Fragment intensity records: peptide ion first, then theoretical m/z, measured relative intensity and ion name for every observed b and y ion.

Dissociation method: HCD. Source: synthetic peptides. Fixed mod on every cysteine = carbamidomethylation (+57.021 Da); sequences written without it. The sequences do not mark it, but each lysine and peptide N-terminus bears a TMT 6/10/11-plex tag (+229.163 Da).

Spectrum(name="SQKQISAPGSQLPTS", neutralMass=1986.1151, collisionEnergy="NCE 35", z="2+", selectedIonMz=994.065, mz=[207.098, 304.150, 317.202, 417.234, 445.261, 601.369, 649.895, 678.406, 721.922, 771.938, 785.951, 802.519, 842.493, 857.436, 930.577, 941.544, 1043.661, 1130.693, 1201.730, 1298.783, 1355.805, 1442.837, 1542.869, 1570.895, 1683.979], RelativeIntensity=[0.12, 0.53, 0.03, 0.08, 0.03, 0.54, 0.05, 0.14, 0.42, 0.39, 1.00, 0.10, 0.35, 0.01, 0.25, 0.02, 0.25, 0.36, 0.55, 0.01, 0.04, 0.08, 0.05, 0.17, 0.08], assignment=["y2", "y3", "b1", "y4", "b2", "b7^2+", "b8^2+", "b9^2+", "b10^2+", "y13^2+", "b11^2+", "b3", "b12^2+", "y9", "b4", "b14^2+", "b5", "b6", "b7", "b8", "b9", "b10", "y13", "b11", "b12"])

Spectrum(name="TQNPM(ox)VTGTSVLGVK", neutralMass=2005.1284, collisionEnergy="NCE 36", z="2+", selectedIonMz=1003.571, mz=[331.218, 376.276, 459.276, 475.344, 532.366, 573.319, 645.450, 670.372, 717.415, 744.518, 817.408, 831.550, 916.476, 932.598, 989.619, 1017.524, 1090.667, 1175.593, 1189.735, 1433.823, 1474.777], RelativeIntensity=[0.25, 0.78, 0.38, 0.14, 0.60, 1.00, 0.43, 0.11, 0.04, 0.14, 0.05, 0.20, 0.11, 0.09, 0.35, 0.05, 0.37, 0.04, 0.14, 0.11, 0.04], assignment=["b1", "y1", "b2", "y2", "y3", "b3", "y4", "b4", "y12^2+", "y5", "b5", "y6", "b6", "y7", "y8", "b7", "y9", "b9", "y10", "y12", "b12"])

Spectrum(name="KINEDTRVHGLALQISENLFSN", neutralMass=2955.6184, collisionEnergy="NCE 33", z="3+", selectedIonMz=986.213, mz=[133.061, 220.093, 367.161, 472.302, 529.816, 587.428, 658.390, 707.925, 776.454, 804.965, 861.507, 897.025, 953.567, 1017.597, 1058.625, 1074.139, 1117.655, 1182.176, 1239.198, 1295.740], RelativeIntensity=[0.21, 0.26, 0.15, 0.06, 0.34, 0.11, 0.09, 0.08, 0.38, 0.13, 0.30, 0.38, 0.55, 1.00, 0.36, 0.30, 0.09, 0.28, 0.45, 0.17], assignment=["y1", "y2", "y3", "b4^2+", "b5^2+", "b1", "b7^2+", "b8^2+", "b9^2+", "b10^2+", "b11^2+", "b12^2+", "b13^2+", "b14^2+", "b5", "b15^2+", "b16^2+", "b17^2+", "b18^2+", "b19^2+"])

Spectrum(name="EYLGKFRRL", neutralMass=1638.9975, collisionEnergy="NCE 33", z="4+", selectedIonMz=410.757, mz=[288.203, 296.190, 335.889, 359.213, 427.938, 451.608, 503.330, 503.642, 522.276, 525.323, 559.872, 598.858, 635.360, 641.403, 676.908, 692.382], RelativeIntensity=[0.04, 0.03, 0.04, 0.70, 0.32, 0.12, 0.06, 0.01, 1.00, 0.09, 0.03, 0.01, 0.04, 0.03, 0.01, 0.01], assignment=["y2", "y4^2+", "y6^3+", "b1", "y8^3+", "b7^3+", "y6^2+", "b8^3+", "b2", "b5^2+", "y7^2+", "b6^2+", "b3", "y8^2+", "b7^2+", "b4"])

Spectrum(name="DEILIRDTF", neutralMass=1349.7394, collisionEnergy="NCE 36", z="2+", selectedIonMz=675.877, mz=[166.086, 267.134, 345.197, 474.240, 485.300, 538.262, 542.814, 587.324, 593.337, 651.346, 700.408, 764.430, 813.492, 877.514, 1006.557], RelativeIntensity=[0.14, 0.06, 0.28, 0.39, 0.25, 0.11, 0.39, 0.64, 0.08, 0.11, 1.00, 0.14, 0.31, 0.25, 0.61], assignment=["y1", "y2", "b1", "b2", "b6^2+", "y4", "b7^2+", "b3", "b8^2+", "y5", "b4", "y6", "b5", "y7", "y8"])

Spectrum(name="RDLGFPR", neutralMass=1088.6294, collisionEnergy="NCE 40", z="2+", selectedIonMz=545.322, mz=[175.119, 272.172, 336.206, 386.271, 409.740, 419.240, 476.262, 501.298, 589.346, 614.382, 671.404, 704.373, 818.472], RelativeIntensity=[0.71, 0.32, 0.15, 0.24, 0.16, 0.07, 0.14, 0.34, 1.00, 0.04, 0.19, 0.37, 0.30], assignment=["y1", "y2", "b4^2+", "b1", "b5^2+", "y3", "y4", "b2", "y5", "b3", "b4", "y6", "b5"])

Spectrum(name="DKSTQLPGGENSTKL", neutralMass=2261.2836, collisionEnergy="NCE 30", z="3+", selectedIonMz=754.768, mz=[345.197, 351.731, 395.247, 396.245, 445.771, 489.360, 509.800, 566.342, 590.407, 614.869, 622.856, 643.379, 671.890, 677.440, 736.411, 737.409, 789.487, 791.482, 890.535, 920.525, 959.554, 977.547, 1018.593, 1034.568, 1131.621, 1244.705], RelativeIntensity=[0.09, 0.02, 0.02, 0.01, 0.10, 0.09, 0.85, 1.00, 0.09, 0.04, 0.03, 0.05, 0.04, 0.13, 0.06, 0.08, 0.01, 0.12, 0.02, 0.03, 0.01, 0.07, 0.14, 0.09, 0.42, 0.02], assignment=["b1", "b2^2+", "b3^2+", "y5^2+", "b4^2+", "y2", "b5^2+", "b6^2+", "y3", "b7^2+", "y10^2+", "b8^2+", "b9^2+", "y4", "b10^2+", "y12^2+", "b3", "y5", "b4", "y6", "y14^2+", "y7", "b5", "y8", "y9", "y10"])

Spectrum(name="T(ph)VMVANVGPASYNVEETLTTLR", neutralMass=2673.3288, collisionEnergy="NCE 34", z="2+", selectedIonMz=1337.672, mz=[175.119, 288.203, 389.251, 411.184, 490.298, 510.253, 603.382, 641.293, 704.430, 740.362, 811.399, 833.473, 925.442, 962.515, 1024.510, 1061.584, 1081.531, 1175.627, 1249.621, 1338.690, 1425.722, 1593.812, 1650.833, 1749.902, 1863.945, 1934.982], RelativeIntensity=[0.22, 0.06, 0.13, 0.63, 0.16, 0.19, 0.10, 0.53, 0.25, 0.60, 0.31, 0.26, 0.37, 0.17, 0.36, 0.09, 0.17, 0.17, 0.04, 0.16, 0.20, 0.40, 1.00, 0.18, 0.19, 0.25], assignment=["y1", "y2", "y3", "b1", "y4", "b2", "y5", "b3", "y6", "b4", "b5", "y7", "b6", "y8", "b7", "y9", "b8", "y10", "b10", "y11", "y12", "y14", "y15", "y16", "y17", "y18"])

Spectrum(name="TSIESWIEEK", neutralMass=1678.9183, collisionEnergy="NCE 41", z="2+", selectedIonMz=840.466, mz=[331.218, 376.276, 418.250, 505.318, 531.334, 634.361, 660.377, 747.409, 933.488, 1020.556, 1046.572, 1149.599, 1175.615, 1304.657, 1349.715], RelativeIntensity=[0.52, 0.64, 0.88, 0.43, 0.42, 0.48, 0.88, 1.00, 0.46, 0.22, 0.16, 0.10, 0.16, 0.05, 0.05], assignment=["b1", "y1", "b2", "y2", "b3", "y3", "b4", "b5", "b6", "y6", "b7", "y7", "b8", "b9", "y9"])

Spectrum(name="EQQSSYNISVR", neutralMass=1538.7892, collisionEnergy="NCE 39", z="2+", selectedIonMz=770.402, mz=[175.119, 274.187, 359.213, 361.219, 474.303, 487.271, 588.346, 615.330, 702.362, 751.410, 789.394, 838.442, 925.474, 952.457, 1053.532, 1066.500, 1179.584, 1181.591, 1266.616, 1365.685], RelativeIntensity=[1.00, 0.16, 0.77, 0.22, 0.13, 0.47, 0.17, 0.37, 0.23, 0.09, 0.43, 0.16, 0.33, 0.26, 0.20, 0.56, 0.10, 0.31, 0.07, 0.16], assignment=["y1", "y2", "b1", "y3", "y4", "b2", "y5", "b3", "b4", "y6", "b5", "y7", "y8", "b6", "y9", "b7", "b8", "y10", "b9", "b10"])

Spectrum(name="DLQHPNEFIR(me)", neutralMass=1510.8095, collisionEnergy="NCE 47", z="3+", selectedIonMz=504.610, mz=[189.135, 302.219, 345.197, 362.203, 449.287, 458.281, 467.751, 578.330, 586.340, 692.373, 723.399, 789.425], RelativeIntensity=[0.35, 0.08, 1.00, 0.02, 0.11, 0.55, 0.01, 0.07, 0.41, 0.16, 0.03, 0.11], assignment=["y1", "y2", "b1", "b4^2+", "y3", "b2", "b6^2+", "y4", "b3", "y5", "b4", "y6"])

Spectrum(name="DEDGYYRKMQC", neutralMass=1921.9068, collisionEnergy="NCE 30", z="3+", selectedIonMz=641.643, mz=[179.048, 307.107, 345.197, 438.148, 474.240, 476.257, 557.789, 564.762, 589.267, 646.288, 667.831, 725.344, 789.866, 795.405, 808.911, 809.352, 972.415], RelativeIntensity=[0.10, 0.04, 0.13, 0.01, 0.07, 0.02, 0.03, 0.04, 0.58, 0.09, 1.00, 0.06, 0.11, 0.05, 0.01, 0.09, 0.01], assignment=["y1", "y2", "b1", "y3", "b2", "y5^2+", "y6^2+", "b7^2+", "b3", "b4", "y8^2+", "y9^2+", "y10^2+", "y4", "b9^2+", "b5", "b6"])

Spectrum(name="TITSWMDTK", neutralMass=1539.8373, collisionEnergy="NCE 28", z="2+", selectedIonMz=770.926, mz=[331.218, 376.276, 444.302, 477.323, 545.350, 592.350, 632.382, 723.391, 818.461, 909.470, 949.501, 996.502, 1064.528, 1097.550, 1165.576, 1210.634], RelativeIntensity=[0.44, 0.41, 0.31, 1.00, 0.26, 0.21, 0.23, 0.26, 0.16, 0.19, 0.13, 0.25, 0.65, 0.34, 0.07, 0.20], assignment=["b1", "y1", "b2", "y2", "b3", "y3", "b4", "y4", "b5", "y5", "b6", "y6", "b7", "y7", "b8", "y8"])

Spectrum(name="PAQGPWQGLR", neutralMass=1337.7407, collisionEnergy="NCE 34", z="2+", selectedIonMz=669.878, mz=[175.119, 288.203, 327.223, 345.224, 398.260, 407.222, 473.283, 526.319, 583.340, 680.393, 756.415, 813.437, 866.472, 941.495, 994.531, 1012.532, 1051.552, 1164.636], RelativeIntensity=[0.93, 0.06, 0.03, 0.15, 0.45, 0.02, 0.07, 0.52, 1.00, 0.05, 0.17, 0.41, 0.22, 0.20, 0.19, 0.19, 0.17, 0.24], assignment=["y1", "y2", "b1", "y3", "b2", "y7^2+", "y4", "b3", "b4", "b5", "y6", "y7", "b6", "y8", "b7", "y9", "b8", "b9"])